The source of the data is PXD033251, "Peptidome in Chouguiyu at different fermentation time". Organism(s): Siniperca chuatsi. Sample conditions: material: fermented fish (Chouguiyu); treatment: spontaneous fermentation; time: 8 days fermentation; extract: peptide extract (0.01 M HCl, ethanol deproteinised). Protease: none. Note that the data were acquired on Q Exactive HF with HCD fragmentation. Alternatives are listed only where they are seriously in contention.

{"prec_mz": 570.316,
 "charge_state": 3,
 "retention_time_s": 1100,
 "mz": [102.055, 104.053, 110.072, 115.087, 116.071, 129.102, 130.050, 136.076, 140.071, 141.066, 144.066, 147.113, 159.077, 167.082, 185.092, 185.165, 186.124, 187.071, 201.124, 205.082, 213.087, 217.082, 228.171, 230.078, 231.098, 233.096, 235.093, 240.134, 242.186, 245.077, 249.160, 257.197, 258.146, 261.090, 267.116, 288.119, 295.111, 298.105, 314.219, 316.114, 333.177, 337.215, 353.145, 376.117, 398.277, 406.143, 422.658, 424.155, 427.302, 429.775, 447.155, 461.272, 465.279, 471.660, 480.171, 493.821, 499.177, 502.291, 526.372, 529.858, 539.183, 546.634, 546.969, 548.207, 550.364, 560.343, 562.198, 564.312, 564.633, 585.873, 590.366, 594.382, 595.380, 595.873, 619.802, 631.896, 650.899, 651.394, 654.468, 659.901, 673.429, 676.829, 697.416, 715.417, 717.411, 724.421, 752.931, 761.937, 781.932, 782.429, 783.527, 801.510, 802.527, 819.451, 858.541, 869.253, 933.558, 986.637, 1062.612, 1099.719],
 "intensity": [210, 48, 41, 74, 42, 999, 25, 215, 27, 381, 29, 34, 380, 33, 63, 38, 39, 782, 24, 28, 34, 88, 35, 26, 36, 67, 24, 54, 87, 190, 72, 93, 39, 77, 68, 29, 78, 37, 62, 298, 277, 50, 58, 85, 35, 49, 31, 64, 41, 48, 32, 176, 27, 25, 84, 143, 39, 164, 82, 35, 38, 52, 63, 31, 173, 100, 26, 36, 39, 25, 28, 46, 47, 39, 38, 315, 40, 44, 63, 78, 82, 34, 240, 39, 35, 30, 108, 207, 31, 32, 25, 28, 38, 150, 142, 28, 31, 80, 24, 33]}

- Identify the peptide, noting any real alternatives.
  ADEMYLKGKLVKKEG
P(correct): 99%

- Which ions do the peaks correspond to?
  187.071,b(2)
159.077,a(2)
631.896,y(11) 2+
316.114,b(3)
333.177,y(3)
697.416,y(12) 2+
136.076,imm. Y
102.055,imm. E
761.937,y(13) 2+
245.077,int. DE
461.272,y(4)
550.364,y(10) 2+
819.451,y(14) 2+
493.821,y(9) 2+
858.541,y(8)
752.931,b(13) 2+
560.343,y(5)
257.197,int. KK
217.082,int. DE-CO
242.186,int. LK
376.117,int. DEM
673.429,y(6)
986.637,y(9)
295.111,int. MY
261.090,int. EM
267.116,int. MY-CO
233.096,int. EM-CO
424.155,int. EMY
546.969,y(14) 3+ M+1
314.219,int. KGK
240.134,int. KE-H2O
546.634,y(14) 3+
337.215,y(6) 2+
406.143,int. EMY-H2O
429.775,y(8) 2+
104.053,imm. M
427.302,int. LKGK
258.146,int. KE
186.124,int. KG
539.183,int. DEMY
298.105,b(3)-H2O
564.312,prec-H2O 3+
398.277,int. GKLV
228.171,int. VK
1099.719,y(10)
447.155,b(4)
288.119,a(3)
205.082,y(2)
465.279,y(12) 3+